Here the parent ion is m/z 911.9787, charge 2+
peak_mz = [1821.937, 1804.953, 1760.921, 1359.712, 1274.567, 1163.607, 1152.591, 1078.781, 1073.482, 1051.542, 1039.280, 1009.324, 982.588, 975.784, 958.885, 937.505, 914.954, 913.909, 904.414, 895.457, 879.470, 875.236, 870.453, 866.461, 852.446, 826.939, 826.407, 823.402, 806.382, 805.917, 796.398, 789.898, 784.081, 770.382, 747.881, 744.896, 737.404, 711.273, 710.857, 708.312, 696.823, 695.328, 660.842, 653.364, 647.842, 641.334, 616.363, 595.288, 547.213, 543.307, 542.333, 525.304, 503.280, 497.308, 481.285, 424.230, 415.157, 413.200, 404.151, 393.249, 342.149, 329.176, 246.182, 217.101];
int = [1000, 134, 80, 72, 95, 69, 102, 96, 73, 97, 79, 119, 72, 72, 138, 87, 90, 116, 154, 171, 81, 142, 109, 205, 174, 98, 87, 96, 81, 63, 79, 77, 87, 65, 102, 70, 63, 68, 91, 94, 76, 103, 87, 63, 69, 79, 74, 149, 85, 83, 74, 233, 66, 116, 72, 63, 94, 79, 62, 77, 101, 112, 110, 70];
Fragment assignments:
y2: 246.18
y4: 503.28
y5: 616.36
y7: 866.46
y8: 937.51
y9: 1051.54
y10: 1152.59
y13 2+: 747.88
b3: 329.18
b5: 543.31
y14-NH3 2+: 796.40
y15-H2O 2+: 852.45
b4-NH3: 413.20
b5-H2O: 525.30
b6-H2O: 653.36
Putative peptide: TLNTLQTNASYLEQVK [0.99]
Elemental formula: C79H131N21O28
Calculated mass: 1821.9472 Da
Intensity explained: 24%
Bonds covered: 9 of 15
Protein's organism: Mus musculus
Precursor neutral mass: 1821.943 Da
Order taken from the database: T1-N3, T4-L5, S10-Y11, E13-Q14, V15-K16

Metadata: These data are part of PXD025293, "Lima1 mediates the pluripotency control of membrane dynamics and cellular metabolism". Organism of origin: Mus musculus. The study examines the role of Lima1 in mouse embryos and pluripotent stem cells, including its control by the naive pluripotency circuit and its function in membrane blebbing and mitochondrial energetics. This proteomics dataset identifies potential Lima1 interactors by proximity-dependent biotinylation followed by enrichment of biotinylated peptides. Recorded for this sample: treatment: proximity-dependent biotinylation of Lima1 interactors; extract: anti-biotin antibody enrichment of biotinylated peptides. The digest was prepared with trypsin. Data were collected on timsTOF Pro. Charge deconvolution was applied to those fragments whose charge was readable.